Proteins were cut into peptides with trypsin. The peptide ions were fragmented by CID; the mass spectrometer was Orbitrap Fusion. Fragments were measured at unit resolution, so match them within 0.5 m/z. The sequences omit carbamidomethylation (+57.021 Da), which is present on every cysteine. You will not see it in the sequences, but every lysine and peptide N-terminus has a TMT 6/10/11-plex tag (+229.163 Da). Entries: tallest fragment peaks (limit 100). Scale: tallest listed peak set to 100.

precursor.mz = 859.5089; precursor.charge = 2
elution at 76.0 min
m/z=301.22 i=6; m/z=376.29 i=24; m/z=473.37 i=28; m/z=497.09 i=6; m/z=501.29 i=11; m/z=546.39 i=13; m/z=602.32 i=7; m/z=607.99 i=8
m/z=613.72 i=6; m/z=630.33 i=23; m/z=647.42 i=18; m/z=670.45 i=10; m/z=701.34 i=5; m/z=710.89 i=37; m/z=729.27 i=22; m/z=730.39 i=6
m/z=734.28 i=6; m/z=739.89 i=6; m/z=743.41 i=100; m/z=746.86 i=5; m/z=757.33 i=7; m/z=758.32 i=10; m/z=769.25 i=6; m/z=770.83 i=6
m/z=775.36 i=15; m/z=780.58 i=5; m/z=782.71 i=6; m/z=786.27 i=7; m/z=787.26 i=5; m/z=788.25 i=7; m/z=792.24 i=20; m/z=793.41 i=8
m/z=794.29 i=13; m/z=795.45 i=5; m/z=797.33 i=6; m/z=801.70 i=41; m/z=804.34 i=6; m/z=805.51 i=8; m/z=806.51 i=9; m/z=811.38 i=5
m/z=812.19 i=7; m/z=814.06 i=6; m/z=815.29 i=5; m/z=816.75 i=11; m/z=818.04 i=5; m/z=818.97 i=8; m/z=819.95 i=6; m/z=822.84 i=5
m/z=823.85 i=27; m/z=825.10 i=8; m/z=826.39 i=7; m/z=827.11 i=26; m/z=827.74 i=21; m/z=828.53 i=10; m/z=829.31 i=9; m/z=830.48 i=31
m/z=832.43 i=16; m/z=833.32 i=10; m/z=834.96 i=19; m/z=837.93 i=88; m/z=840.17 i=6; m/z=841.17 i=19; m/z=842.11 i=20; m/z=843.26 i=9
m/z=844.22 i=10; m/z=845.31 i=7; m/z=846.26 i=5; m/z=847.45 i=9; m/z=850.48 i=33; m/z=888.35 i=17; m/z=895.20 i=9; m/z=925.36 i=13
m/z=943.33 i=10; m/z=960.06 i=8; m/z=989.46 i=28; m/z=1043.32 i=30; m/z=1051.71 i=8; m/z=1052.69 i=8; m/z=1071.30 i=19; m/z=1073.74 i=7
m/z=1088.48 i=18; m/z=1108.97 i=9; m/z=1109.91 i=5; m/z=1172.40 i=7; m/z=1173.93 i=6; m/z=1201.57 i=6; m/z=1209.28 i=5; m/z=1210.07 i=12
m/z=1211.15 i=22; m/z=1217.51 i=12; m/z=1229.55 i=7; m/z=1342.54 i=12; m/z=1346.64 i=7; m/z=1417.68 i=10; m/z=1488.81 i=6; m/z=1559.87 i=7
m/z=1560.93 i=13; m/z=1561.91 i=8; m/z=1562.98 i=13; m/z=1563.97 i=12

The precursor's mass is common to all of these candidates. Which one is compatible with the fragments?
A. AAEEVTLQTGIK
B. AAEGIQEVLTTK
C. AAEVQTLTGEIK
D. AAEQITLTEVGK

Selected: A, AAEEVTLQTGIK.

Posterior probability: 0.99
Fragment ions:
  301.22 b1
  376.29 y1
  473.37 a3
  501.29 b3
  546.39 y3
  602.32 a4
  630.33 b4 or y4-NH3
  647.42 y4
  701.34 a5
  729.27 b5
  730.39 b5 iso1
  757.33 y5-H2O
  758.32 y5-NH3
  775.36 y5
  812.19 b6-H2O
  830.48 b6
  850.48 precursor-H2O 2+
  888.35 y6
  925.36 b7-H2O
  943.33 b7
  989.46 y7
  1071.30 b8
  1088.48 y8
  1172.40 b9
  1201.57 a10
  1217.51 y9
  1229.55 b10
  1342.54 b11
  1346.64 y10
  1417.68 y11